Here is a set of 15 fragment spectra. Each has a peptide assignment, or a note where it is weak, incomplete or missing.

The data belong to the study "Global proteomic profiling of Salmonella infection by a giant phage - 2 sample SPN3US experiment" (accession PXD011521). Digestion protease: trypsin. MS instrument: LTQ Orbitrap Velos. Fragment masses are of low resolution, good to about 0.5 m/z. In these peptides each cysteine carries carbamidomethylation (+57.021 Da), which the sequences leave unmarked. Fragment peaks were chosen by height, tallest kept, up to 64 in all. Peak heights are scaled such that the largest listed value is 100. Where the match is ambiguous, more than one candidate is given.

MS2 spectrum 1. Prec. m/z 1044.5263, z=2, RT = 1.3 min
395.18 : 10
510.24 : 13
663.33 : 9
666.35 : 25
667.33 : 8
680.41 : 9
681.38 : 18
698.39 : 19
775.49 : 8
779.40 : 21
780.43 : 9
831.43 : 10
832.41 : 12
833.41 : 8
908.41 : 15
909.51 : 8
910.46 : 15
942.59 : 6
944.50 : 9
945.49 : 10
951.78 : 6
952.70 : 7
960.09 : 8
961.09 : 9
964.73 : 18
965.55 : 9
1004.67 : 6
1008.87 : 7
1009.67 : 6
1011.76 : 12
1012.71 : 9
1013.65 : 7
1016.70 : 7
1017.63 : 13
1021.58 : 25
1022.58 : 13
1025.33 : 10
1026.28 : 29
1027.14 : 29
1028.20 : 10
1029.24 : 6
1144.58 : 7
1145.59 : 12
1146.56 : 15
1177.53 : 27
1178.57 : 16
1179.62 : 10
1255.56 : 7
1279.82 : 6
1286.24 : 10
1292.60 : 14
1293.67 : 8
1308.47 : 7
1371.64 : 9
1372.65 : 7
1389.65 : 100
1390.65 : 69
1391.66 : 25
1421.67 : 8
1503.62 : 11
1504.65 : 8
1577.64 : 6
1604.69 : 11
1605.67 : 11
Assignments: 395.18 -> y3; 510.24 -> y4; 666.35 -> y6; 667.33 -> y6 M+1; 680.41 -> b7-18; 681.38 -> b7-17; 698.39 -> b7; 779.40 -> y7; 780.43 -> y7 M+1; 908.41 -> y8; 909.51 -> y8 M+1; 910.46 -> b9; 1021.58 -> y9; 1022.58 -> y9 M+1; 1177.53 -> y11; 1178.57 -> y11 M+1; 1179.62 -> b12; 1292.60 -> y12; 1293.67 -> y12 M+1; 1371.64 -> y13-18; 1389.65 -> y13; 1390.65 -> y13 M+1; 1421.67 -> b14; 1503.62 -> y14; 1504.65 -> y14 M+1; 1604.69 -> y15; 1605.67 -> y15 M+1
Putative IDs:
  LAGLQTNPDGVLELGVDYGR via the M+1 peak: probable

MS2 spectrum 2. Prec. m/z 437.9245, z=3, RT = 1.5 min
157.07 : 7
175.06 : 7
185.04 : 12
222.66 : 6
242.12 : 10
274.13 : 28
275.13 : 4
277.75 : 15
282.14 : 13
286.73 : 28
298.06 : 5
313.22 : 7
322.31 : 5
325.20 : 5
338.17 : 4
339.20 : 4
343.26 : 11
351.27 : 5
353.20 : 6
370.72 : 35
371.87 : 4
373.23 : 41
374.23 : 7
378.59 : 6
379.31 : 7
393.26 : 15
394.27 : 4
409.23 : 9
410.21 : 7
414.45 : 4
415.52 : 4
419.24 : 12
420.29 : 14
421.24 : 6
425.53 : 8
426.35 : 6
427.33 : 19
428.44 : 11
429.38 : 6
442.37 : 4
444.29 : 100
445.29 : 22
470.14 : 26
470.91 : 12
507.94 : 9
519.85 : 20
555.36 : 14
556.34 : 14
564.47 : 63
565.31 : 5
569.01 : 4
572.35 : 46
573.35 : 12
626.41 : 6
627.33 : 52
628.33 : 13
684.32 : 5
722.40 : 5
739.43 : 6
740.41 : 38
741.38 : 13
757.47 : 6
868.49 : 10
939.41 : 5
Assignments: 175.06 -> y1; 185.04 -> b2; 222.66 -> y4^2; 274.13 -> y2; 286.73 -> y5^2; 298.06 -> b3; 343.26 -> y6^2; 370.72 -> b7^2; 373.23 -> y3; 374.23 -> y3 M+1; 409.23 -> b4-18; 427.33 -> b4; 444.29 -> y4; 445.29 -> y4 M+1; 470.14 -> b9^2; 507.94 -> y9^2; 519.85 -> b10^2; 555.36 -> y5-17 or y10-18^2; 556.34 -> b5; 564.47 -> y10^2; 572.35 -> y5; 573.35 -> y5 M+1; 627.33 -> b6; 628.33 -> b6 M+1; 722.40 -> b7-18; 739.43 -> y7-17; 740.41 -> b7; 741.38 -> b7 M+1; 868.49 -> b8; 939.41 -> b9
Putative IDs:
  ALLQ(deam)EALQAVVR: confident

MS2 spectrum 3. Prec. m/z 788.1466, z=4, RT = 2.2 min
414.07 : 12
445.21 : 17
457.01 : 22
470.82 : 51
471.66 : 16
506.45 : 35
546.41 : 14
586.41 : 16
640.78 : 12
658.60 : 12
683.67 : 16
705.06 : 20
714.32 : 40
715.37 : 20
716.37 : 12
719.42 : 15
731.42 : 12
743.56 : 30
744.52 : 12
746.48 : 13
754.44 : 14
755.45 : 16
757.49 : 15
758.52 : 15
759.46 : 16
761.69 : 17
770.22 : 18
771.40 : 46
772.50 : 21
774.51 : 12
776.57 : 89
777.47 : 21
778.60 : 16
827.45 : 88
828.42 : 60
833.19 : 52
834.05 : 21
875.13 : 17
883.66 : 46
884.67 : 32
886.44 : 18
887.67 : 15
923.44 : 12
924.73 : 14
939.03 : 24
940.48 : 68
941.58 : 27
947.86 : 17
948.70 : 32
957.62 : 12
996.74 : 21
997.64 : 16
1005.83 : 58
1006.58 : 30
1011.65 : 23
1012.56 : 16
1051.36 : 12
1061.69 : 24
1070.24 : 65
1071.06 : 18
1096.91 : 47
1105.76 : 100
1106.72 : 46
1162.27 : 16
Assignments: 586.41 -> b5; 714.32 -> b6; 715.37 -> b6 M+1; 776.57 -> y14^2; 827.45 -> b7; 828.42 -> b7 M+1; 833.19 -> y15^2; 883.66 -> y16^2; 923.44 -> b8-17; 940.48 -> b8; 941.58 -> b8 M+1; 1005.83 -> y18^2; 1011.65 -> b9; 1012.56 -> b9 M+1; 1070.24 -> y19^2; 1105.76 -> y20^2; 1162.27 -> y21^2
Putative IDs:
  (+26)-SETIEQLIAEDETLDANELGEILHAIEK: unlikely

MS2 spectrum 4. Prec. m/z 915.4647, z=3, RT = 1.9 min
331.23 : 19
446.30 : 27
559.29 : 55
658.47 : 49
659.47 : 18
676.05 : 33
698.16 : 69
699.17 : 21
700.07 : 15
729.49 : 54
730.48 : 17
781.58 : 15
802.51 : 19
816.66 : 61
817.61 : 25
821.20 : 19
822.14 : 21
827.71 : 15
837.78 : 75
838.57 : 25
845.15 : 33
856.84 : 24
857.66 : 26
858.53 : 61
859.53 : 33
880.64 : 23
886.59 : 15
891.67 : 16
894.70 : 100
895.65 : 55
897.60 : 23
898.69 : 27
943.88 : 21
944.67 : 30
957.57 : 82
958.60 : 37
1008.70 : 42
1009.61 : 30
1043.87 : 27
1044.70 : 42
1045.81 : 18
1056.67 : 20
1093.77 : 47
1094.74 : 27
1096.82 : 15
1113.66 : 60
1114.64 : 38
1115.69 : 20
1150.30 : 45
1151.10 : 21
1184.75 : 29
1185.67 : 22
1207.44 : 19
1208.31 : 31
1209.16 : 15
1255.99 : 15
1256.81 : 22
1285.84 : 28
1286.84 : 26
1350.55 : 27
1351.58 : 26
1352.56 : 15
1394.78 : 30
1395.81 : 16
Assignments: 331.23 -> y3; 446.30 -> y4; 559.29 -> y5; 658.47 -> y6; 659.47 -> y6 M+1; 676.05 -> b12^2; 698.16 -> y14^2; 729.49 -> y7; 730.48 -> y7 M+1; 816.66 -> b15^2; 837.78 -> y24^3; 845.15 -> b16^2; 858.53 -> y8; 859.53 -> y8 M+1; 894.70 -> b17^2; 943.88 -> b18^2; 957.57 -> y9; 958.60 -> y9 M+1; 1008.70 -> b19^2; 1056.67 -> y10; 1093.77 -> b21^2; 1113.66 -> y11; 1114.64 -> y11 M+1; 1150.30 -> b22^2; 1184.75 -> y12; 1185.67 -> y12 M+1; 1255.99 -> y24^2; 1285.84 -> b25^2; 1350.55 -> b12; 1351.58 -> b12 M+1; 1394.78 -> y14; 1395.81 -> y14 M+1
Putative IDs:
  FSP(ox)GYMAMAHQLPIAGVVEAVIDGVR: unlikely
  FSPGYM(ox)AMAHQLPIAGVVEAVIDGVR: unlikely
  FSPGYMAMTHNLPIAGVVEAVIDGVR: unlikely
  FSPGYMAM(ox)AHQLPIAGVVEAVIDGVR: unlikely

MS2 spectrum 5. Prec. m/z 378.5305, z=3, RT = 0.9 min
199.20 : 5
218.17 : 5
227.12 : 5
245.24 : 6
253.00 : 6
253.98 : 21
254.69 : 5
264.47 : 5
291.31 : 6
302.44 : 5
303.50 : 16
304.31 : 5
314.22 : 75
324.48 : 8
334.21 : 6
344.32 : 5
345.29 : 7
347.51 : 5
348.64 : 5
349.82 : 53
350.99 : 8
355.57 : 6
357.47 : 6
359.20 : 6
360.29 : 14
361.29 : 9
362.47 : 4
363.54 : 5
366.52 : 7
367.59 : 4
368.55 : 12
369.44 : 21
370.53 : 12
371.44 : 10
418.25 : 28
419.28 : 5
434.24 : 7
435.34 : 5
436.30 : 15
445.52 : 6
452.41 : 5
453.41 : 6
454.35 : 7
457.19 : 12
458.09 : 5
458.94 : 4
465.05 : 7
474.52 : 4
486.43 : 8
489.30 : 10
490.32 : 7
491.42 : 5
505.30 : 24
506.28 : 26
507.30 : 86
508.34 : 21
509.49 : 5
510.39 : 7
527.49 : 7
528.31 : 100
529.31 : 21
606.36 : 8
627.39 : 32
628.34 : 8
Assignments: 199.20 -> a2; 218.17 -> y2; 227.12 -> b2; 314.22 -> a3 or b6^2; 349.82 -> b7^2; 418.25 -> y3-18; 436.30 -> y3; 457.19 -> b4; 489.30 -> y4-18; 507.30 -> y4; 508.34 -> y4 M+1; 528.31 -> b5; 529.31 -> b5 M+1; 606.36 -> y5; 627.39 -> b6; 628.34 -> b6 M+1
Putative IDs:
  LIDDAVAW(diox)AK: probable

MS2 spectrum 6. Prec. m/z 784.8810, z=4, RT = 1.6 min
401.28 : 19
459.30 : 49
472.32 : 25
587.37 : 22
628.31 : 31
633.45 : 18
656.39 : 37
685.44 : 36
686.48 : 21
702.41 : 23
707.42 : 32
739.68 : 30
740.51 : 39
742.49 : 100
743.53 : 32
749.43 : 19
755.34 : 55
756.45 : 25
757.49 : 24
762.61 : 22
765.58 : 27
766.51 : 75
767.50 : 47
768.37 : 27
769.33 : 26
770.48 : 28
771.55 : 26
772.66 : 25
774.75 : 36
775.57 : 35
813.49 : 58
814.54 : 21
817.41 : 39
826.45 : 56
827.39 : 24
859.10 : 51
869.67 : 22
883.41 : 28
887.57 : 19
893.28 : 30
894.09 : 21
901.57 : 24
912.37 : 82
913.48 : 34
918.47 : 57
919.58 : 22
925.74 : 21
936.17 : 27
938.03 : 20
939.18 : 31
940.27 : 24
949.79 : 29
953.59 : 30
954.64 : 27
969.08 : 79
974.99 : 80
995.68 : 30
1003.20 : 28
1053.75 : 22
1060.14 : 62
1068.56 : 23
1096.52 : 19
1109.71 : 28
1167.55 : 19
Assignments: 459.30 -> y4; 587.37 -> y6; 702.41 -> y7; 817.41 -> y8; 859.10 -> b17^2; 918.47 -> y9; 919.58 -> y9 M+1; 939.18 -> b18^2; 974.99 -> y28^3; 995.68 -> b19^2; 1060.14 -> b20^2; 1109.71 -> b21^2
Putative IDs:
  NVVGNLILSAEHQGGNICIEVTDDGAGLNR via the M+1 peak: unlikely
  NVVGN(deam)LILSAEHQGGNICIEVTDDGAGLNR: unlikely
  N(deam)VVGNLILSAEHQGGNICIEVTDDGAGLNR: unlikely
  NVVGNLILSAEHQGGN(deam)ICIEVTDDGAGLNR: unlikely

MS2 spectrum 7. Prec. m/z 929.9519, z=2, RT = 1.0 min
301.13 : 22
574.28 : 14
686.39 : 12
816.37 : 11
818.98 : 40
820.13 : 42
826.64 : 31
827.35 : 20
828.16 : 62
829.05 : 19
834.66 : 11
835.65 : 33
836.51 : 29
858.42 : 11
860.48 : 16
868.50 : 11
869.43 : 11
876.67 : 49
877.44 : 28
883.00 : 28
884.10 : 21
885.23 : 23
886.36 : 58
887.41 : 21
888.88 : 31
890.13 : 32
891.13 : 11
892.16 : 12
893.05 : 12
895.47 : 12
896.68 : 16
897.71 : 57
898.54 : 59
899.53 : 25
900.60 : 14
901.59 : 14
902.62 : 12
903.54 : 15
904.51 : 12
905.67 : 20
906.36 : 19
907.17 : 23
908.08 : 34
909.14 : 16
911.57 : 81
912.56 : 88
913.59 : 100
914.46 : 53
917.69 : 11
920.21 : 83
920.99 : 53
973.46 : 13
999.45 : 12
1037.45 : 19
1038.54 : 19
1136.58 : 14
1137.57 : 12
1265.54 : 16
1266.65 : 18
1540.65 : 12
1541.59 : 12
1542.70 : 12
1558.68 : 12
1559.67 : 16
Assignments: 301.13 -> y3; 686.39 -> y7; 828.16 -> y15^2; 860.48 -> b7; 868.50 -> y9-18; 886.36 -> y9; 887.41 -> y9 M+1; 901.59 -> y16^2; 973.46 -> b8; 999.45 -> y10; 1136.58 -> y11; 1137.57 -> y11 M+1; 1265.54 -> y12; 1540.65 -> b14-18; 1541.59 -> b14-18 M+1; 1558.68 -> b14
Putative IDs:
  GM(ox)P(ox)LYEHIAELNGTPGK: likely

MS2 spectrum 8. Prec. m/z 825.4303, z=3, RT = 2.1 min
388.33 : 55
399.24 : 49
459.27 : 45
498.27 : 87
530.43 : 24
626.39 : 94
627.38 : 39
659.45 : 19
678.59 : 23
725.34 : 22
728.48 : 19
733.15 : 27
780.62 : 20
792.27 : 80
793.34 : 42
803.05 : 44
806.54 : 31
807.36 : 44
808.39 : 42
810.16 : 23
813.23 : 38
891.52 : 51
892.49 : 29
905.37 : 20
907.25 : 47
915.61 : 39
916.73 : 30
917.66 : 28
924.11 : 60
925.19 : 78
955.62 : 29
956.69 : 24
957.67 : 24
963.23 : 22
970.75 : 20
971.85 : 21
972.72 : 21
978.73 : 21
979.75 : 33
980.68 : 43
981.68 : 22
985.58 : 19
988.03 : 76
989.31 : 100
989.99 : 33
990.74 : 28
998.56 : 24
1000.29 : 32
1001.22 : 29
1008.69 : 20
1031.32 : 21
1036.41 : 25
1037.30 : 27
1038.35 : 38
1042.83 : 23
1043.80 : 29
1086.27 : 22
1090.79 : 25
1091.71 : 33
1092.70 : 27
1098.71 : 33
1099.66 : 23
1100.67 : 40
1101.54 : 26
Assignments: 388.33 -> y3; 399.24 -> b4; 459.27 -> y4; 498.27 -> b5; 530.43 -> y5; 626.39 -> b6; 627.38 -> b6 M+1; 678.59 -> b13^2; 792.27 -> y7 or b15^2; 891.52 -> y8; 892.49 -> y8 M+1; 925.19 -> y17^2; 985.58 -> b9; 989.31 -> y18^2; 1008.69 -> b19^2; 1086.27 -> y20-18^2; 1091.71 -> b21-18^2; 1100.67 -> b21^2
Putative IDs:
  AVDLVQP(ox)FVEGLADIVDM(ox)AAIQK: unlikely

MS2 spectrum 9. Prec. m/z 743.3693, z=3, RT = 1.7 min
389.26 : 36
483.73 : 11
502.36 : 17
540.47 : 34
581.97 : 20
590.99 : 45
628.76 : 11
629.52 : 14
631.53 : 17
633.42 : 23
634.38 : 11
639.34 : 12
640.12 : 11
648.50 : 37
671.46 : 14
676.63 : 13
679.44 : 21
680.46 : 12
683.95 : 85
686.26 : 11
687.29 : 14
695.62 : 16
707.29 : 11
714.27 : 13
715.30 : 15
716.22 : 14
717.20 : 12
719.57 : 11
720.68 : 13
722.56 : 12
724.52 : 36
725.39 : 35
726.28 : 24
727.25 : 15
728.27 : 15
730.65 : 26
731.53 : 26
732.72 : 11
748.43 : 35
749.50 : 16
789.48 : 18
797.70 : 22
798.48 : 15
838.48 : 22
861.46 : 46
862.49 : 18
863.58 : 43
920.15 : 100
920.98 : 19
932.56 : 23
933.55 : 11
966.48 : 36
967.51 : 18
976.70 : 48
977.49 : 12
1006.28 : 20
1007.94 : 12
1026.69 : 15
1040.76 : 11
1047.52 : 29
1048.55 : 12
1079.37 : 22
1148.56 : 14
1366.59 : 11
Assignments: 389.26 -> y3; 483.73 -> b10^2; 502.36 -> y4; 540.47 -> b11^2; 581.97 -> b12-18^2; 590.99 -> b12^2; 631.53 -> y11^2; 633.42 -> y5; 634.38 -> y5 M+1; 639.34 -> b13-18^2; 648.50 -> b13^2; 683.95 -> b14^2; 695.62 -> y12^2; 707.29 -> b8-18; 748.43 -> y6; 749.50 -> y6 M+1; 838.48 -> b9; 861.46 -> y7; 862.49 -> y7 M+1; 863.58 -> b17^2; 920.15 -> b18^2; 932.56 -> y8; 933.55 -> y8 M+1; 966.48 -> b10 or y18^2; 976.70 -> b19^2; 1047.52 -> y9; 1048.55 -> y9 M+1; 1148.56 -> y10; 1366.59 -> b14
Putative IDs:
  TPPGAGDEIQLTDAIDMLIEK via the M+1 peak: probable

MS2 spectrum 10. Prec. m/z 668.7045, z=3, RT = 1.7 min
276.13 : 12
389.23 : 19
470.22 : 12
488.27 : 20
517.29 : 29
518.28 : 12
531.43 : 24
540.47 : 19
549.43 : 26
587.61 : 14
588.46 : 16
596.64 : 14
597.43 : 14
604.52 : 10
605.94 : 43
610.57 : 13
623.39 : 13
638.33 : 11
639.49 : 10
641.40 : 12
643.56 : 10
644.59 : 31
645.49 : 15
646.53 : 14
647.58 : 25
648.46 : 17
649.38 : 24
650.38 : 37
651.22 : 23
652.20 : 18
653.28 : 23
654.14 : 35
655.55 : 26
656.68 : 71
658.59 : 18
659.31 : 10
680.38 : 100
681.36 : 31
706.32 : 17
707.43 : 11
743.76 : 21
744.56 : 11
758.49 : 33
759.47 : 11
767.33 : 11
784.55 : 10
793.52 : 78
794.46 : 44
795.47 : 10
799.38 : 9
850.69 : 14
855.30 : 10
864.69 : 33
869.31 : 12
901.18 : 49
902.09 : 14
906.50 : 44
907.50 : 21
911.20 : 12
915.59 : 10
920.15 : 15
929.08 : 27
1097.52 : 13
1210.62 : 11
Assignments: 276.13 -> y2; 389.23 -> y3; 470.22 -> b5-18; 488.27 -> b5; 517.29 -> y4; 518.28 -> y4 M+1; 540.47 -> b11-18^2; 549.43 -> b11^2; 605.94 -> b12^2; 680.38 -> y5; 681.36 -> y5 M+1; 758.49 -> y13^2; 793.52 -> y6; 794.46 -> y6 M+1; 799.38 -> b8; 850.69 -> y15^2; 864.69 -> b16^2; 901.18 -> y16^2; 906.50 -> y7; 907.50 -> y7 M+1; 920.15 -> b17-18^2; 929.08 -> b17^2; 1097.52 -> b11; 1210.62 -> b12
Putative IDs:
  TTTIAPVDLNALLYQLEK via the M+1 peak: confident

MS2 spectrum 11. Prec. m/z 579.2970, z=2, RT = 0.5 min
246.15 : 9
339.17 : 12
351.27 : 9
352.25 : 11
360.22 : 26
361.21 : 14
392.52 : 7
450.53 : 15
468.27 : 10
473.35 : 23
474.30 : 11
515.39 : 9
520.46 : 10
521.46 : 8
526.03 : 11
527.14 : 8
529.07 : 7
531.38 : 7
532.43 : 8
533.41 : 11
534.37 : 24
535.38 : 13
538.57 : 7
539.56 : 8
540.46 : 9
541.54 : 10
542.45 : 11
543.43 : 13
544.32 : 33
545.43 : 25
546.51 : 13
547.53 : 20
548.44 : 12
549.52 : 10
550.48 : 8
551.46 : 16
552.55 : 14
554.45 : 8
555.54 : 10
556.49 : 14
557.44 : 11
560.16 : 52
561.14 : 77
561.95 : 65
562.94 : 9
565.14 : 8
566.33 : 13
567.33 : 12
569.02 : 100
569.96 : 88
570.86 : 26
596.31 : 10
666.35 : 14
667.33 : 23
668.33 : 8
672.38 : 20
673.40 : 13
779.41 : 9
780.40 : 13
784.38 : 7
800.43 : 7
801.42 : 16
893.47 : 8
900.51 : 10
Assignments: 246.15 -> y2; 339.17 -> b3-18; 360.22 -> y3; 468.27 -> b4-18; 473.35 -> y4; 544.32 -> y5; 596.31 -> b5-18; 667.33 -> b6-18; 672.38 -> y6; 780.40 -> b7-18; 784.38 -> y7-17; 801.42 -> y7; 900.51 -> y8
Putative IDs:
  EQVQ(deam)QALNAR: possible
  EQVQQ(deam)ALNAR: unlikely
  EQVQQALN(deam)AR: unlikely
The peaks do not settle the modification site.

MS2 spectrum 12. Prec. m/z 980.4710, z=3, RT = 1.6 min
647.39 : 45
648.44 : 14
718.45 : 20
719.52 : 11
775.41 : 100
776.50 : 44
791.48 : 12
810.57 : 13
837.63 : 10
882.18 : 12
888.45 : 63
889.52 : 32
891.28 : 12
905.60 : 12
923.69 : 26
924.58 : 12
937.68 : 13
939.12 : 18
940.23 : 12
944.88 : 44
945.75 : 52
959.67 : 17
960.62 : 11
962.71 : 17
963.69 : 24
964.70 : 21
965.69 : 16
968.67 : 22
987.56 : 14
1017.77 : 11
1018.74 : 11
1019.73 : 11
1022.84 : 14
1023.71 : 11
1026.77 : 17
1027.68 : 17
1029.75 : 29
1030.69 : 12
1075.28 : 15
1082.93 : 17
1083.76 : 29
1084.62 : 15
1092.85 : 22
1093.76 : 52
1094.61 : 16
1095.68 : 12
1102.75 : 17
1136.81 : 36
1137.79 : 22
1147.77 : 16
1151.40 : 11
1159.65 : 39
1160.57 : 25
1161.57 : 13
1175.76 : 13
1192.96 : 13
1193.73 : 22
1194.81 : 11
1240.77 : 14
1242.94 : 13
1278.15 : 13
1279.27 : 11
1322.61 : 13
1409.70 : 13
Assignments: none made
Putative IDs: no confident match

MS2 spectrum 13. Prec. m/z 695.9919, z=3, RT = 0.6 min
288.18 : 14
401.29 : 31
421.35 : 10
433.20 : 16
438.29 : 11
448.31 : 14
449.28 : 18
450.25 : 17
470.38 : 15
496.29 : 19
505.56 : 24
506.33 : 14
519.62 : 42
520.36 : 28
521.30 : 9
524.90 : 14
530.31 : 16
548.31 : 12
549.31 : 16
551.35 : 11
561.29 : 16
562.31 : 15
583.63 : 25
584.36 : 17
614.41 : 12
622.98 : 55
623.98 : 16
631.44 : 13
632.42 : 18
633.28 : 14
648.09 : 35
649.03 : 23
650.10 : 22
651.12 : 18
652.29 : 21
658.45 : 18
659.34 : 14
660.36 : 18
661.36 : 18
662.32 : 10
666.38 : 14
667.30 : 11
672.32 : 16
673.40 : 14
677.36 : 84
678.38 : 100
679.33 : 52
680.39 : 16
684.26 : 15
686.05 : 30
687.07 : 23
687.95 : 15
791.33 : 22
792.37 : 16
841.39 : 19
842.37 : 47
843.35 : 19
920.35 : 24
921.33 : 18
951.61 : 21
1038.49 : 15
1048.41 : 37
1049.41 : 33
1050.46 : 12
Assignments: 433.20 -> y3; 470.38 -> b8^2; 519.62 -> b9^2; 524.90 -> y8^2; 561.29 -> y4; 584.36 -> b5; 622.98 -> y10^2; 648.09 -> b11^2; 791.33 -> y6; 842.37 -> b7; 843.35 -> b7 M+1; 920.35 -> y7; 951.61 -> y15^2; 1038.49 -> b9; 1048.41 -> y8
Putative IDs:
  ALNREEQ(deam)PVQETEQEER: likely
  ALN(deam)REEQPVQETEQEER: unlikely
The peaks do not settle the modification site.

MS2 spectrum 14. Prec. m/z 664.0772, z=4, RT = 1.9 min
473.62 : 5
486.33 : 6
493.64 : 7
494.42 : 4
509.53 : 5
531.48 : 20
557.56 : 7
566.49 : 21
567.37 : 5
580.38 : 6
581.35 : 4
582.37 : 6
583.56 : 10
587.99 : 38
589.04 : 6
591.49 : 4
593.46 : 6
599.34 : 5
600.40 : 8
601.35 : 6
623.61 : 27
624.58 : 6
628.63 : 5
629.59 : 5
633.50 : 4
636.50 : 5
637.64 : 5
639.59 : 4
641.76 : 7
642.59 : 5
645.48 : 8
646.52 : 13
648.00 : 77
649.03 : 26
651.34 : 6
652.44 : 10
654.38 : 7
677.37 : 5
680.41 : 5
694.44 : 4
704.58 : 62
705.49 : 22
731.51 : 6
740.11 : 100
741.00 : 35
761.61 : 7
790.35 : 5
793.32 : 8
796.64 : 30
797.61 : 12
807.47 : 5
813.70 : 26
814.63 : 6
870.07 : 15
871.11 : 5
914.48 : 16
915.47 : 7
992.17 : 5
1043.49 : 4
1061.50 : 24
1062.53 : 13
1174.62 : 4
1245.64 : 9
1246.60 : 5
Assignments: 486.33 -> b5; 531.48 -> y13^3 or b10^2; 566.49 -> y9^2; 582.37 -> y4; 587.99 -> b11^2; 599.34 -> b6; 623.61 -> b12^2 or y15^3; 648.00 -> y10^2; 652.44 -> b7-18; 677.37 -> y5-18; 704.58 -> y11^2; 740.11 -> y12^2; 796.64 -> y13^2; 813.70 -> y21^3; 870.07 -> y14^2; 914.48 -> b9; 915.47 -> b9 M+1; 992.17 -> y16^2; 1043.49 -> b10-18; 1061.50 -> b10; 1062.53 -> b10 M+1; 1174.62 -> b11; 1245.64 -> b12; 1246.60 -> b12 M+1
Putative IDs:
  TLAAELADEFLAIYNANHLDEYR via the M+1 peak: confident

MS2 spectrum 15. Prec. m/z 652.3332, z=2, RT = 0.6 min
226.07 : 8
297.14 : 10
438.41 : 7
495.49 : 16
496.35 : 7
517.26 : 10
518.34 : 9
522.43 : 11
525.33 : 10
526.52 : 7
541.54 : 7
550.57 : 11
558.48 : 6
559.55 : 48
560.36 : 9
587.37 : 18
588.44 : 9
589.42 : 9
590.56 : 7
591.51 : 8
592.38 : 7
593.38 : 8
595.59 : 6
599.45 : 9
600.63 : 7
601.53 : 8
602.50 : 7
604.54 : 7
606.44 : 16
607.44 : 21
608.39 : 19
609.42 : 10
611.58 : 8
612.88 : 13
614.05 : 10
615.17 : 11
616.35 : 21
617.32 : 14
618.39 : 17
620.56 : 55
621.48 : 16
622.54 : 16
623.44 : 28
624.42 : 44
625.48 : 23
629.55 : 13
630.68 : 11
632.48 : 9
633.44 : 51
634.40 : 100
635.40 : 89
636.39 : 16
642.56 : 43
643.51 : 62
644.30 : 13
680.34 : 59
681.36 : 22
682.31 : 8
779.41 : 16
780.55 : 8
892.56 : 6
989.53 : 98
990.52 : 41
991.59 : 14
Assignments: 297.14 -> b3-18; 495.49 -> y9^2; 525.33 -> b5; 559.55 -> y10^2; 606.44 -> b6-18; 607.44 -> b6-17; 623.44 -> y5; 624.42 -> b6; 625.48 -> b6 M+1; 643.51 -> p-18^2; 680.34 -> y6; 779.41 -> y7; 780.55 -> y7 M+1; 892.56 -> y8; 989.53 -> y9; 990.52 -> y9 M+1
Putative IDs:
  ADKPLVGTGM(ox)E(me)R: probable